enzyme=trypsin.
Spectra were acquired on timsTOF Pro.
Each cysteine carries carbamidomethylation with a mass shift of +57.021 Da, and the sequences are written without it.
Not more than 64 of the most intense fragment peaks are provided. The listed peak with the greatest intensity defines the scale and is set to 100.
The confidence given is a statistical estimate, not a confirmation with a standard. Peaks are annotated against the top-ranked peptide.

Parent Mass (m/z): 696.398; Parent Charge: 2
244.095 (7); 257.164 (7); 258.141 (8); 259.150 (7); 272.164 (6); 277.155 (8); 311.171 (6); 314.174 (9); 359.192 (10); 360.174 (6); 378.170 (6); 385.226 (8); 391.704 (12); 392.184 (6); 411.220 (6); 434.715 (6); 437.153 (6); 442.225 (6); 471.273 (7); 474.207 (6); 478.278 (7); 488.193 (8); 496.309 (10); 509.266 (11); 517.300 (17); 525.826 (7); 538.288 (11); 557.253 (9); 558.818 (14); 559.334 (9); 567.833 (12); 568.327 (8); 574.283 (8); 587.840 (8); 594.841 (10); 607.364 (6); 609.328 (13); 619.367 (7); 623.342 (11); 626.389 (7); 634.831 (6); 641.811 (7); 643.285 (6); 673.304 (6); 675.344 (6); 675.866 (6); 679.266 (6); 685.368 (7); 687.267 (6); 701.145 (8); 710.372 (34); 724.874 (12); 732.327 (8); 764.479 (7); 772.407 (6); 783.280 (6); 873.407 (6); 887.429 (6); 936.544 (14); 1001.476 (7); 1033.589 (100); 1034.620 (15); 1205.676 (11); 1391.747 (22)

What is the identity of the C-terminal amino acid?
The residue is lysine (K).

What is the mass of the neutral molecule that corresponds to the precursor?
Computed: 1390.781 Da. Method: (m/z − 1.00728) × 2.

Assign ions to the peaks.
y4	538.288
y5	609.328
y6	710.372
y8	936.544
y9	1033.589
y9++	517.300
y10++	567.833
y11	1205.676
b3	258.141
b4	359.192
y10-H2O++	558.818
internal-IYD	392.184
internal-PIITA	496.309

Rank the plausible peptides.
SVATPIITAIYDK, 0.99

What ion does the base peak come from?
m/z 1033.589 represents y9, namely the last 9 residues (PIITAIYDK), charge 1+.

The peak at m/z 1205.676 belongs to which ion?
The peak at m/z 1205.676 is y11: the last 11 residues (ATPIITAIYDK), charge 1+.

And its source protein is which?
Gamete egress and sporozoite traversal protein (PBANKA_1312700, A0A509APL4), residues 191 to 203.